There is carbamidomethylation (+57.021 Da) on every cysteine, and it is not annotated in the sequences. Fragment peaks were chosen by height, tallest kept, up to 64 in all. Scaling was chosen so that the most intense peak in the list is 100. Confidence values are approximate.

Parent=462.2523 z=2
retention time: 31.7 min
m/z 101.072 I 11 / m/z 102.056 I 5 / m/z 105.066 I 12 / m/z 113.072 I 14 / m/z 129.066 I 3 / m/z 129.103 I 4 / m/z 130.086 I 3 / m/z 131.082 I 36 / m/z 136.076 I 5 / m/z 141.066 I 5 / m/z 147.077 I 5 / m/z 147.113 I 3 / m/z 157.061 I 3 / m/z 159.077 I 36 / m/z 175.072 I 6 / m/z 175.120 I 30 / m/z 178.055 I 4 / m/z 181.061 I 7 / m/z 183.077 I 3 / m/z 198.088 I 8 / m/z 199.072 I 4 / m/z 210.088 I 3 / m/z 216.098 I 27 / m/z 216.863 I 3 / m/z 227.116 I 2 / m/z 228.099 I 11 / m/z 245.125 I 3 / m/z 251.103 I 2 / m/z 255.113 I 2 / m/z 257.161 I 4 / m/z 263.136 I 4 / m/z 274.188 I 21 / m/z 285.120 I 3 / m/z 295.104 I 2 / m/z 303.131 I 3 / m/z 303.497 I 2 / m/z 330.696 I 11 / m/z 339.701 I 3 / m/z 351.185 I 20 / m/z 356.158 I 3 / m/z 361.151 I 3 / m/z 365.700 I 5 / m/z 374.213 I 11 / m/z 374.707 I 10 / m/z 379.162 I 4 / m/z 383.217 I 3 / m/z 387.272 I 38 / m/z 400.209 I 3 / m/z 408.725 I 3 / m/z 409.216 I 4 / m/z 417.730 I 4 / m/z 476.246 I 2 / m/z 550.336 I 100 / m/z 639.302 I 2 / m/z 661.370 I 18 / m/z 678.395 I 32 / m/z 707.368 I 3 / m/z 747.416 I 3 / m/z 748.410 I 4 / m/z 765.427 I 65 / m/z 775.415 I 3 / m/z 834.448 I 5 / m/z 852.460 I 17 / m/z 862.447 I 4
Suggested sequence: ASSQYIVR
Estimated confidence: confident
Other contenders: -
Modifications: none | Elemental formula: C40H66N12O13 | Backbone bonds with an ion: 7 of 7 | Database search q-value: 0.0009 | Protein: Large ribosomal subunit protein uL2 (rplB, A0ABT6T984) | Neutral mass: 922.490 Da | Order not fixed by the main ion series: none
Annotation: y1 175.120, y2 274.188, y3 387.272, y4 550.336, y5 678.395, y5++ 339.701, y6 765.427, y6++ 383.217, y7 852.460, b2 159.077, y2-NH3 257.161, y5-NH3 661.370, y6-H2O 747.416, y6-H2O++ 374.213, y6-NH3++ 374.707, y7-H2O 834.448, y7-H2O++ 417.730, b2-H2O 141.066, b3-H2O 228.099, b4-H2O 356.158, a2 131.082, int. SS-CO 147.077, int. SS-H2O 157.061, int. SS 175.072, int. SQ-H2O 198.088, int. SQ 216.098, int. SSQ-H2O 285.120, int. SSQ 303.131, int. SQY-H2O 361.151, int. SQY 379.162, Imm-Q 101.072, Imm-Y 136.076

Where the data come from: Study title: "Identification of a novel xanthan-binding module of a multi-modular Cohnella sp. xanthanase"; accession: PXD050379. The sample was obtained from Cohnella sp. Sample conditions: strain: 56 VKM B-36720; genome: JAZDQE000000000; material: culture supernatant (secretome); extract: in-gel tryptic digest. Protease: trypsin. Instrument: Q Exactive HF (fragmentation by HCD).